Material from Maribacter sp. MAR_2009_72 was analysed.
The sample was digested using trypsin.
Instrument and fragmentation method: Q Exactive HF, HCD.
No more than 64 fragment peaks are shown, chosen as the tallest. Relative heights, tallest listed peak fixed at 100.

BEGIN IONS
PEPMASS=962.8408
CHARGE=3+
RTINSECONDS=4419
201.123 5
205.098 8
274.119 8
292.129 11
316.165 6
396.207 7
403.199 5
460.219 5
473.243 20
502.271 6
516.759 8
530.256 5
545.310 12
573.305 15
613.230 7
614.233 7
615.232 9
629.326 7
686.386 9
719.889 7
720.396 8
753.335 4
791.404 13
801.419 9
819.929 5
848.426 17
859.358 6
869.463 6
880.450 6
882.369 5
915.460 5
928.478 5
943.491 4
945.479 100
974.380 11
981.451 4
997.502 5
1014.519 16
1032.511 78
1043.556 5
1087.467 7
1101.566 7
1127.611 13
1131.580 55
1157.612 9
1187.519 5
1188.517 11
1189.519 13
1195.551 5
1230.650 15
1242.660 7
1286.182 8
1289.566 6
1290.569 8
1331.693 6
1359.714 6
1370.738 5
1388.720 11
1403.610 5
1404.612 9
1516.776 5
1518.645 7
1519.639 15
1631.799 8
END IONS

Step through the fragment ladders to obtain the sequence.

At charge 3+, a precursor m/z of 962.8408 gives a neutral mass of 2885.501 Da.

y series read C-terminus first; origin at water plus a proton (19.018):
y 791.404: +772.386 = an open gap
y 848.426: +57.022 = G
y 945.479: +97.053 = P
y 1032.511: +87.032 = S
y 1131.580: +99.069 = V
y 1230.650: +99.070 = V
y 1331.693: +101.043 = T
y 1388.720: +57.027 = G
y 1516.776: +128.056 = Q
y 1631.799: +115.023 = D
MH+ minus the last y ion: 1254.71 = an open gap

b series read N-terminus first; origin at a proton (1.007):
b 316.165: +315.158 = an open gap
b 403.199: +87.034 = S
b 460.219: +57.020 = G
b 573.305: +113.086 = L/I
b 686.386: +113.081 = L/I
b 801.419: +115.033 = D
b 915.460: +114.041 = N
b 1014.519: +99.059 = V
b 1127.611: +113.092 = L/I
b 1370.738: +243.127 = tentatively D + K, or R + S, order unknown

Joining the ladders at b 1127.611 and y 1631.799: 128.11 = K

Reading, N- to C-terminus: [315.158]SGLLDNVLKDQGTVVSPG[772.386] (unresolved stretches are given as masses). L is written for L/I.

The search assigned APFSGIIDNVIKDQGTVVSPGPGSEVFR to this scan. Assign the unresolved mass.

APF accounts for the 315.158 gap (calc. 315.158).
PGSEVFR accounts for the 772.386 gap (calc. 772.387).
The peptide's calculated mass is 2885.492 Da.

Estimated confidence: confident, 99%
Ion assignments: 201.123 (internal TV); 274.119 (internal FSG-H2O); 292.129 (internal FSG); 316.165 (b3); 396.207 (y7++); 403.199 (b4); 460.219 (b5); 473.243 (y9++); 516.759 (y10++); 545.310 (a6); 573.305 (b6); 686.386 (b7); 791.404 (y7); 801.419 (b8); 819.929 (b16-H2O++); 848.426 (y8); 869.463 (b17-H2O++); 880.450 (y17++); 915.460 (b9); 928.478 (y18-NH3++); 945.479 (y9); 997.502 (b10-NH3); 1014.519 (b10); 1032.511 (y10); 1043.556 (y20++); 1127.611 (b11); 1131.580 (y11); 1157.612 (y22++); 1230.650 (y12); 1242.660 (y24++); 1286.182 (y25++); 1331.693 (y13); 1359.714 (y26++); 1370.738 (b13); 1388.720 (y14); 1516.776 (y15); 1631.799 (y16)